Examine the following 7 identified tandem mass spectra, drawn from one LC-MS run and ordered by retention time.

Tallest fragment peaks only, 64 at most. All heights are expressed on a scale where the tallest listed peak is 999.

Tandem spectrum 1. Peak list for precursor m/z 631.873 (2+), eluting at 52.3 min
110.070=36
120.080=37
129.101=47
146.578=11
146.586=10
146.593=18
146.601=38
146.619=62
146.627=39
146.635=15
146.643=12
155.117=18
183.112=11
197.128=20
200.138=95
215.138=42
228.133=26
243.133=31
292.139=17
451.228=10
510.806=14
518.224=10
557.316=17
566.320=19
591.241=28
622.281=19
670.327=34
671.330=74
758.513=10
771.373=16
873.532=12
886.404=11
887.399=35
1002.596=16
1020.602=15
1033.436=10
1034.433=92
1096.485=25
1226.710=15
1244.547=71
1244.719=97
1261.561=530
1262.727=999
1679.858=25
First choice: ELFDKKLKEL (confidence 90%)
Molecular formula: C59H99N13O17
Protein's organism: Homo sapiens
Measured neutral mass: 1261.731 Da
Interpreted peaks:
1262.727,p
215.138,a2
120.080,immonium F
243.133,b2
566.320,b9 2+
557.316,b9-H2O 2+
1002.596,b8
1020.602,y8
510.806,y8 2+
873.532,y7
758.513,y6
Likely interfering peptide: NIM[Oxidation]DTPGHVNF, charge 2, m/z 630.79; its peaks: b2 228.133, b5 591.241, y6 670.327, y7 771.373, y8 886.404, y9 1033.436

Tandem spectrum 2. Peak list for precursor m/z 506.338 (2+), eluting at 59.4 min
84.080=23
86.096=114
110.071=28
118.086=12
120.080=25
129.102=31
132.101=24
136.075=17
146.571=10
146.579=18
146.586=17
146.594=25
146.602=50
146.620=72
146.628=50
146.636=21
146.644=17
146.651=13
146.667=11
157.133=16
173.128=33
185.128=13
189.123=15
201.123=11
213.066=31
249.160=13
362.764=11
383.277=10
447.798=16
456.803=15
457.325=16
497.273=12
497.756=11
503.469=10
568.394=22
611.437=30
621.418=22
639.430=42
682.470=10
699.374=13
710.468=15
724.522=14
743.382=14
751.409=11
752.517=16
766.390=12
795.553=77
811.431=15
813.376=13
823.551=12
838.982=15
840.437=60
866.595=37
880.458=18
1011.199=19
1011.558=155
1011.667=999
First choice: RLLGKALAAV (confidence 90%)
Molecular formula: C46H86N14O11
Protein's organism: Homo sapiens
Measured neutral mass: 1010.661 Da
Interpreted peaks:
1011.667,p
86.096,immonium L/I
795.553,a8
639.430,b6
611.437,a6
84.080,immonium K-NH3
621.418,b6-H2O
568.394,b5
752.517,b7
447.798,b9 2+
189.123,y2
724.522,a7
823.551,b8
118.086,y1
383.277,b3

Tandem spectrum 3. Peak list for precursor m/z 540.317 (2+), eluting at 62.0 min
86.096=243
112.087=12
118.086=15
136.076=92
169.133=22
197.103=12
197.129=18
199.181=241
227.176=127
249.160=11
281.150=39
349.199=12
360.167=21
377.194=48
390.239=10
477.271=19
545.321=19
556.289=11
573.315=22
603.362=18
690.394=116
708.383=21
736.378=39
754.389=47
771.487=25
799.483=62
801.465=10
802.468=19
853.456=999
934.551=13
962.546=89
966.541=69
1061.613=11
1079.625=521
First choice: LIYGRPVYV (confidence 99%)
Molecular formula: C53H82N12O12
Protein's organism: Homo sapiens
Measured neutral mass: 1078.619 Da
Interpreted peaks:
853.456,y7
1079.625,p
86.096,immonium L/I
199.181,a2
227.176,b2
690.394,y6
136.076,immonium Y
962.546,b8
966.541,y8
799.483,b7
377.194,internal YGR
281.150,y2
771.487,a7
169.133,internal PV-CO
477.271,y4
603.362,b5
197.129,internal PV
118.086,y1
934.551,a8
112.087,immonium R-NH3
390.239,b3

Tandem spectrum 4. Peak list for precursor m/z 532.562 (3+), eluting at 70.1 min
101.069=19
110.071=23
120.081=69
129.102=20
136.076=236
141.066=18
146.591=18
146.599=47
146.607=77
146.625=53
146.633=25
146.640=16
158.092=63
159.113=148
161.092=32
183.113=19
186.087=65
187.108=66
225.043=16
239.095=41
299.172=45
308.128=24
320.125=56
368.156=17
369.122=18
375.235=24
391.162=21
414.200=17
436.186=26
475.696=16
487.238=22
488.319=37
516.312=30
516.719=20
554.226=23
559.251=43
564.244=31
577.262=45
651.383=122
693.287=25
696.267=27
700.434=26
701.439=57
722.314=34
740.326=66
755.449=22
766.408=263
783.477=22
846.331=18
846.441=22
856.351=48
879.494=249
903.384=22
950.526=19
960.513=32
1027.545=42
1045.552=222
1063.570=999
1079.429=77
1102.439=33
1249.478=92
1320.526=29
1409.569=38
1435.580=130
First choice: SVFGDAYYEQQM[Oxidation]AA (confidence 99%)
Molecular formula: C70H98N16O25S
Protein's organism: Homo sapiens
Measured neutral mass: 1594.664 Da
Interpreted peaks:
136.076,immonium Y
159.113,a2
1435.580,b12
120.081,immonium F
740.326,b7
187.108,b2
320.125,internal FGD
856.351,y7
577.262,b6
559.251,b6-H2O
1409.569,y12
722.314,b7-H2O
161.092,y2
564.244,y5
436.186,y4
693.287,y6
308.128,y3
903.384,b8
391.162,internal FGDA

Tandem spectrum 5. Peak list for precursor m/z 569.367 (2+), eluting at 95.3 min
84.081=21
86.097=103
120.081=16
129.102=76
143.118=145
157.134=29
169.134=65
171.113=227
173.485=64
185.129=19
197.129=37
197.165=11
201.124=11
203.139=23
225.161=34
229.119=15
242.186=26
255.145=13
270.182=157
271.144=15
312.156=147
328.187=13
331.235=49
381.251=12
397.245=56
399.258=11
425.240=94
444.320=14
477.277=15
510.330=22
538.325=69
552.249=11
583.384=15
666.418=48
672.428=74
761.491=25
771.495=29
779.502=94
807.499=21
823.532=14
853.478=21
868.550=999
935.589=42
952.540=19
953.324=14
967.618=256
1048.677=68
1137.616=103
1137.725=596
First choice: AVVPVDLLKLA (confidence 99%)
Molecular formula: C54H96N12O14
Protein's organism: Homo sapiens
Measured neutral mass: 1136.719 Da
Interpreted peaks:
868.550,y8
1137.725,p
967.618,y9
171.113,b2
270.182,b3
312.156,internal PVD
143.118,a2
86.097,immonium L/I
779.502,a8
425.240,internal PVDL
672.428,y6
538.325,internal PVDLL
1048.677,b10
169.134,internal VP-CO
331.235,y3
666.418,internal PVDLLK
935.589,b9
197.129,internal VP
771.495,y7
242.186,a3
203.139,y2
807.499,b8
84.081,immonium K-NH3
185.129,y2-H2O
229.119,internal DL
444.320,y4
328.187,internal VDL
201.124,internal DL-CO

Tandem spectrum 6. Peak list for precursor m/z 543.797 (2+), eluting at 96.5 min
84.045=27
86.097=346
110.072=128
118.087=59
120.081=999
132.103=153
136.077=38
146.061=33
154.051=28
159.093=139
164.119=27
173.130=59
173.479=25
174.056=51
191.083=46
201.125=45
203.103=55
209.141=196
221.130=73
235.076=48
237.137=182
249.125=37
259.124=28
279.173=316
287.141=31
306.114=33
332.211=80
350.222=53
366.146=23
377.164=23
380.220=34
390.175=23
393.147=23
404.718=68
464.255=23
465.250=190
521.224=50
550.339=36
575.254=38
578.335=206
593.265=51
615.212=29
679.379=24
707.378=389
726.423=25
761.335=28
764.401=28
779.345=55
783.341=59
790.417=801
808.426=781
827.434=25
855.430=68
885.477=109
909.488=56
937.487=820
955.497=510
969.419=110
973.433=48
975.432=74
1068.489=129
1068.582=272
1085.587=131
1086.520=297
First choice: HVIDLETFL (confidence 99%)
Molecular formula: C51H79N11O15
Protein's organism: Homo sapiens
Measured neutral mass: 1085.579 Da
Interpreted peaks:
120.081,immonium F
937.487,b8-H2O
790.417,b7-H2O
808.426,b7
955.497,b8
707.378,b6
86.097,immonium L/I
279.173,y2
578.335,b5
209.141,a2
465.250,b4
237.137,b2
132.103,y1
110.072,immonium H
332.211,b3-H2O
221.130,internal TF-CO
404.718,b7 2+
350.222,b3
249.125,internal TF
550.339,a5
380.220,y3
84.045,immonium E-H2O
679.379,a6

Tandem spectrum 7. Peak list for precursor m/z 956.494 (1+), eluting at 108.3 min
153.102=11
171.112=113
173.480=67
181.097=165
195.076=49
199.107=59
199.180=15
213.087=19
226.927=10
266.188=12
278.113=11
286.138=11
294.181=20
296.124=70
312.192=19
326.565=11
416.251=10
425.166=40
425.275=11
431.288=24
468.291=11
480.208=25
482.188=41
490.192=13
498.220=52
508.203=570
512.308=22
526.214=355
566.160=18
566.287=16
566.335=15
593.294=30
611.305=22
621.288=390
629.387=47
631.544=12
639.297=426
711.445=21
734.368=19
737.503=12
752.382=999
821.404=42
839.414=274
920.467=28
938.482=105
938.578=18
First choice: [Gln->pyro-Glu]-QTDPTLLSV (confidence 99%)
Molecular formula: C42H69N9O16
Protein's organism: Homo sapiens
Measured neutral mass: 955.487 Da
Interpreted peaks:
752.382,b7
508.203,b5-H2O
639.297,b6
621.288,b6-H2O
526.214,b5
839.414,b8
181.097,internal PT-H2O
171.112,internal PT-CO
938.482,p-H2O
199.107,internal PT
498.220,a5
629.387,y6
821.404,b8-H2O
425.166,b4
431.288,y4
611.305,a6
512.308,internal PTLLS
294.181,internal PTL-H2O
213.087,b2
734.368,b7-H2O
312.192,internal PTL
425.275,internal PTLL

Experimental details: The biological source of the sample is Homo sapiens. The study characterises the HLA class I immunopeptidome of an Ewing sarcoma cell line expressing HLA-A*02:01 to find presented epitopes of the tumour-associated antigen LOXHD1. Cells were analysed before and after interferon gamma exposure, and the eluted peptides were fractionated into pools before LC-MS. Recorded for this sample: run type: fraction series; strain: SK-N-MC expressing HLA-A*02:01; material: cells; health: Ewing sarcoma; treatment: untreated; extract: HLA class I peptides (bb7.2 immunoprecipitation); fraction: 2. These peptides were analyzed without prior protease digestion. What were the spectra measured on? Orbitrap Fusion.